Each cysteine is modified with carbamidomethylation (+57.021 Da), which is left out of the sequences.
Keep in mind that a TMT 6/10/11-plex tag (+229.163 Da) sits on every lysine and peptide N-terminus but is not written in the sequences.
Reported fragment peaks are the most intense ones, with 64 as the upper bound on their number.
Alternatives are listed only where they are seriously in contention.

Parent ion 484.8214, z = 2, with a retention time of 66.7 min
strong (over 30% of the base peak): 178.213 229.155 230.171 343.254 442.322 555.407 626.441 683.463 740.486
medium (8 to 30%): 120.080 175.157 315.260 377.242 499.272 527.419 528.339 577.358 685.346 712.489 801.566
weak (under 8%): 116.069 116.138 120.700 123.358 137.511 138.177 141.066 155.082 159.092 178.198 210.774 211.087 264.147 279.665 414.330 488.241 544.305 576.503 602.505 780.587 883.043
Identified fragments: 229.155: y2 | 343.254: b1 | 442.322: b2 | 555.407: b3 | 626.441: b4 | 683.463: b5 | 740.486: b6 | 315.260: a1 | 414.330: a2 | 712.489: a6 | 155.082: GP internal | 230.171: tag ion
ID: LVLAGGPL
Chance of being right: 0.98
Elemental formula: C43[13C]4H82N9[15N]O11
Monoisotopic mass: 967.6269 Da
Mass error: +1.4 ppm
Explained intensity: 66%
Bonds covered: 6 of 7
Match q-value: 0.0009
Protein: Isovaleryl-CoA dehydrogenase, mitochondrial (Ivd, Q9JHI5)
Precursor neutral mass: 967.628 Da
Specificity: one end was not made by the enzyme
Order not fixed by the main ion series: P7-L8

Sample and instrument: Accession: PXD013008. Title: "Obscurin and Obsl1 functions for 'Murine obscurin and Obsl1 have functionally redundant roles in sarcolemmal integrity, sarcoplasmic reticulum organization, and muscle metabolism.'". The sample under study is from Mus musculus. The proteins were cleaved with trypsin. Setup: LTQ Orbitrap Elite, HCD.